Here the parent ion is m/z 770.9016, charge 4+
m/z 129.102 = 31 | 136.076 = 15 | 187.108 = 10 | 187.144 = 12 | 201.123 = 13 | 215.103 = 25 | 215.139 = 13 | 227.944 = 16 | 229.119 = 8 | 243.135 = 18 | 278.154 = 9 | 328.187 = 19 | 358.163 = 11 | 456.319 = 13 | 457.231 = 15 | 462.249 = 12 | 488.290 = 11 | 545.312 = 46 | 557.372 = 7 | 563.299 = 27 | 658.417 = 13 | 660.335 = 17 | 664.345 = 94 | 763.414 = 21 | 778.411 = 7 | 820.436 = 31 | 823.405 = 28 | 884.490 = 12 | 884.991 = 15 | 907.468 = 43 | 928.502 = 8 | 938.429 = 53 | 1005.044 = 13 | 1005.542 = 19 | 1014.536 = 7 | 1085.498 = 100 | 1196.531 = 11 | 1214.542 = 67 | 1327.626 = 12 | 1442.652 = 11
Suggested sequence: TLKLTTPTYGDLNHLVSATM(ox)SGVTTC(pam)LR
Certainty: 0.40
Measured neutral mass: 3079.577 Da
Fragment assignments:
imm(Y) 136.076
internal VS 187.108
a2 187.144
internal VT 201.123
b2 215.139
internal DL 229.119
b4 456.319
y3 462.249
b5 557.372
y4 563.299
b6 658.417
y5 664.345
y6 763.414
b14^2 778.411
y7 820.436
y15-NH3^2 823.405
b16^2 884.490
b16^2+i 884.991
y8 907.468
b19-H2O^2 1005.044
b19-NH3^2 1005.542

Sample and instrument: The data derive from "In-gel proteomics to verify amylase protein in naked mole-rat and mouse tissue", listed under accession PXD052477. The study's record names Mus musculus and Heterocephalus glaber. Experimental condition: extract: in-gel tryptic digest. Peptides were generated by digestion with trypsin. Fragmentation by HCD; spectra measured on Orbitrap Exploris 480.